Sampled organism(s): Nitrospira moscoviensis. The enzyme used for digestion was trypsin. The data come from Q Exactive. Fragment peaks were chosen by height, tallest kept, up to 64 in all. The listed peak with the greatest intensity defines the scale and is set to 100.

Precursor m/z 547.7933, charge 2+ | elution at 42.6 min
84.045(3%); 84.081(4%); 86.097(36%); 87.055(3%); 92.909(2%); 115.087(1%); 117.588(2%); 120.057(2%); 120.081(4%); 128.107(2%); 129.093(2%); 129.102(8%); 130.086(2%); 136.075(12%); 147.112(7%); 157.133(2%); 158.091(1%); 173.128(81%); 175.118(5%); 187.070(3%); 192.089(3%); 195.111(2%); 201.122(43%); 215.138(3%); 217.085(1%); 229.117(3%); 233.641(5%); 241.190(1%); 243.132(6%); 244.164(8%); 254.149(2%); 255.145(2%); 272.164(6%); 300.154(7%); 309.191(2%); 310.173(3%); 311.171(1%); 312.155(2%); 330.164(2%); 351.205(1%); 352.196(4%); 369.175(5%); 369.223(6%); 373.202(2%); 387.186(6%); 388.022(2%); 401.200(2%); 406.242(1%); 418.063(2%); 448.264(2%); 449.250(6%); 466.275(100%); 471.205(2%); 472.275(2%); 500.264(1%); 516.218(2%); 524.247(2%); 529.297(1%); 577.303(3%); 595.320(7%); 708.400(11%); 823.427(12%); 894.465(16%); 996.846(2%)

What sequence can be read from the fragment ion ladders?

A neutral mass of 1093.572 Da follows from the precursor at m/z 547.7933 with charge 2+.

y series from the C-terminal end, starting value H2O + H+ (19.018):
y1 175.118: +156.100 = R
y3 369.223: +194.105 = a mass that would fit P + P
y4 466.275: +97.052 = P
y5 595.320: +129.045 = E
y6 708.400: +113.080 = L/I
y? 894.465: +186.065 = a gap that could be W, or A + D, or E + G
Final y -> MH+: 200.11 = a gap that could be L/I + S, or T + V

For the b series, read from the N-terminus and start from a proton (1.007):
b2 201.122: +200.115 = a gap that could be L/I + S, or T + V
b? 387.186: +186.064 = a gap that could be W, or A + D, or E + G
b? 500.264: +113.078 = L/I

Putting the steps together: <gap 200.115><gap 186.064>LEP<gap 194.105>R. This is not a full sequence. L is written for L/I.

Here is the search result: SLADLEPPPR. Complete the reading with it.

SL weighs 200.116, for the gap of 200.115.
AD weighs 186.064, for the gap of 186.064.
PP weighs 194.106, for the gap of 194.105.
Whole peptide: calculated 1093.577 Da, measured 1093.572.

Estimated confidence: very strong
Fragment annotation:
y4+: 466.275
a2+: 173.128
b2+: 201.122
Imm-L/I: 86.097
y8+: 894.465
y6+: 708.400
a3+: 244.164
LAD internal: 300.154
y5+: 595.320
b4+: 387.186
y4-NH3+: 449.250
LE internal: 243.132
y3+: 369.223
y1+: 175.118
b4-H2O+: 369.175
y3-NH3+: 352.196
LE-CO internal: 215.138
y5-H2O+: 577.303
DL internal: 229.117
Imm-E-H2O: 84.045
AD internal: 187.070
PP internal: 195.111
a5+: 472.275
b3-H2O+: 254.149
y2-NH3+: 255.145
y4-H2O+: 448.264
y1-NH3+: 158.091
b5+: 500.264